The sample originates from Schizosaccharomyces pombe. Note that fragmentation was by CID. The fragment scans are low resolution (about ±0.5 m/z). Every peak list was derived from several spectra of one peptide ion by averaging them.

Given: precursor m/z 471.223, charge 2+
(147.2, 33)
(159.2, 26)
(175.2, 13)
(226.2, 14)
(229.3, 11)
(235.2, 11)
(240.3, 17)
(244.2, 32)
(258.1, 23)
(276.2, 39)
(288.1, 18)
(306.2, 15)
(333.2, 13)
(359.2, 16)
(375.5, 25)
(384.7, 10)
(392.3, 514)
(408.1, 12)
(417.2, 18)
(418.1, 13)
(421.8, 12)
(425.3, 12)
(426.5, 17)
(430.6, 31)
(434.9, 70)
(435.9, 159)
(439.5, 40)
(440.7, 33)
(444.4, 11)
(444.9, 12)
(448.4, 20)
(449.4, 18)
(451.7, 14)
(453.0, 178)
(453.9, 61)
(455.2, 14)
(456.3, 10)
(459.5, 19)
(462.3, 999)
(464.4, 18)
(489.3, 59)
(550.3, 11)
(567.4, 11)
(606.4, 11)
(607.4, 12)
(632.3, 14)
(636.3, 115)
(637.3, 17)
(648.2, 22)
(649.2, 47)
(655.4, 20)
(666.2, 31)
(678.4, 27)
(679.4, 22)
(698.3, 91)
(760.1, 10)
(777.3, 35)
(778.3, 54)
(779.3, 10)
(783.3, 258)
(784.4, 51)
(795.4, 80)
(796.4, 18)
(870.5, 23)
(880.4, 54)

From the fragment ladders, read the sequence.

Precursor m/z 471.223 at 2+ works out to 940.431 Da neutral mass.

y series from the C-terminal end, starting value H2O + H+ (19.018):
y1 147.2: +128.2 = K/Q
y2 276.2: +129.0 = E
y3 375.5: +99.3 = V
y4 489.3: +113.8 = N
y5 636.3: +147.0 = possibly F, or M(+15.99)
y6 783.3: +147.0 = F
y7 870.5: +87.2 = S
Step from the last y ion to MH+: 70.9 = A

For the b series, read from the N-terminus and start from a proton (1.007):
b2 159.2: +158.2 = possibly A + S, or G + T (order not shown)
b4 453.0: +293.8 = possibly F + F, or F + M(+15.99), or M + Y, or M(+15.99) + M(+15.99) (order not shown)
b6 666.2: +213.2 = possibly G + R, or N + V (order not shown)
b7 795.4: +129.2 = E
MH+ - H2O - last b ion: 128.0 = K/Q

These steps get as far as ASF[147.0 Da]NVE(K/Q), leaving the gaps open.

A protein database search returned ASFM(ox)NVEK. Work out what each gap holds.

The gap of 147.0 is M(ox), calculated 147.035.
Calculated mass 940.432 Da; observed 940.431 Da.

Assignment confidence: 0.99
Peak annotations: 147.2 -> y(1), 159.2 -> b(2), 258.1 -> y(2)-18, 276.2 -> y(2), 375.5 -> y(3), 392.3 -> y(6)(2+), 435.9 -> y(7)(2+), 453.0 -> b(4), 453.9 -> b(4) isotope, 462.3 -> p-18(2+), 489.3 -> y(4), 636.3 -> y(5), 637.3 -> y(5) isotope, 648.2 -> b(6)-18, 649.2 -> b(6)-17, 666.2 -> b(6), 777.3 -> b(7)-18, 778.3 -> b(7)-17, 779.3 -> b(7)-17 isotope, 783.3 -> y(6), 784.4 -> y(6) isotope, 795.4 -> b(7), 796.4 -> b(7) isotope, 870.5 -> y(7)